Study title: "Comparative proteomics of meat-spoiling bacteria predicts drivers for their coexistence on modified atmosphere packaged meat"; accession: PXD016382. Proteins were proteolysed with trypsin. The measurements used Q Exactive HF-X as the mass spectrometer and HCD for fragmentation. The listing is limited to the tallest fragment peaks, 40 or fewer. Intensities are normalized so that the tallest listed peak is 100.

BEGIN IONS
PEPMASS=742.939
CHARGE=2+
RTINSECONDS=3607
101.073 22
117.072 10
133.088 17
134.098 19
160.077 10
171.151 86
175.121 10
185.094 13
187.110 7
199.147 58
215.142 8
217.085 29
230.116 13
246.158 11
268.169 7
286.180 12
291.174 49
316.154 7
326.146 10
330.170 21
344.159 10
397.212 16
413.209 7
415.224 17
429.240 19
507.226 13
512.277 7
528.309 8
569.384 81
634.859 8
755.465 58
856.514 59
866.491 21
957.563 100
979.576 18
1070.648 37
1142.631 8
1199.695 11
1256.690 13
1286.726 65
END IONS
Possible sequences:
* VVSELTTWPLLAR - 0.99
Chemical formula: C69H113N17O19
Calculated monoisotopic mass: 1483.8399 Da
Backbone bonds with an ion: 9 of 12
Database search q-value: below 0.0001
Observed mass: 1483.863 Da
Fragment annotation: a2 at 171.151; y1 at 175.121; int VS at 187.110; b2 at 199.147; int LT at 215.142; int SE at 217.085; y2 at 246.158; b3-H2O at 268.169; b3 at 286.180; int VSE at 316.154; int SEL at 330.170; b4-H2O at 397.212; b4 at 415.224; int VSEL at 429.240; b5 at 528.309; y5 at 569.384; y11-H2O(2+) at 634.859; y6 at 755.465; y7 at 856.514; y8 at 957.563; y9 at 1070.648; y10 at 1199.695; y11 at 1286.726